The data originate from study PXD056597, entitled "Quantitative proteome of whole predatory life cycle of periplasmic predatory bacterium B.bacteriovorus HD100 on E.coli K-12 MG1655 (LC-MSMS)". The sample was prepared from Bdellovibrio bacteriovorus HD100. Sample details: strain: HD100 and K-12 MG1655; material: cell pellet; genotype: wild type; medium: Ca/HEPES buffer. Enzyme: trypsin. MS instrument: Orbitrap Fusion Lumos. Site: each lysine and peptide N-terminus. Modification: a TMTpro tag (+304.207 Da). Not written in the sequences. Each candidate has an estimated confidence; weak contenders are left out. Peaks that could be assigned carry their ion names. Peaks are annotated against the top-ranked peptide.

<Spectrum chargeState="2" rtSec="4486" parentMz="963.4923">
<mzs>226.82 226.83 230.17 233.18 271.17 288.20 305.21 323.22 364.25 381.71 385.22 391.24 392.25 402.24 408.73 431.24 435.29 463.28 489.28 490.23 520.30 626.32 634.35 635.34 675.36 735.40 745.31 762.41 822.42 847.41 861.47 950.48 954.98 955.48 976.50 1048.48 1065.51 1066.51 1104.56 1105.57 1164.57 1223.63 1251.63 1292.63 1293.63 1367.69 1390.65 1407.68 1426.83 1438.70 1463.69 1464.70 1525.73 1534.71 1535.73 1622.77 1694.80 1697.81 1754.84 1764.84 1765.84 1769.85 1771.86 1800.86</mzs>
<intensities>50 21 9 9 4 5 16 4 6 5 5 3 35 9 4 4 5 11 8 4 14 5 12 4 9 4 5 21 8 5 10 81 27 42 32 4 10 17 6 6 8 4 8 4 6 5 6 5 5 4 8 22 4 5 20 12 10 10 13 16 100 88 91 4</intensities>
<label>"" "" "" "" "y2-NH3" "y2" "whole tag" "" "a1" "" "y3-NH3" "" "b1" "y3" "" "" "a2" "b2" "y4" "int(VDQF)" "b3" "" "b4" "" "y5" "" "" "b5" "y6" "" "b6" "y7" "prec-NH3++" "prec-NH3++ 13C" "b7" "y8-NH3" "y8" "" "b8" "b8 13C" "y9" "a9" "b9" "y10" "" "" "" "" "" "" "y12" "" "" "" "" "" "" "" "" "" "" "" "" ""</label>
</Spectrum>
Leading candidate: SAGNQVDQFWSNIR
Confidence in the match: confident
Runners-up: none close
PTMs: only the fixed ones
Monoisotopic mass: 1924.9716 Da
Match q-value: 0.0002
From protein: Uncharacterized protein (Bd2726, Q6MJP4)
Species: Bdellovibrio bacteriovorus
Observed mass: 1924.970 Da
Residues the ladder does not order: I13-R14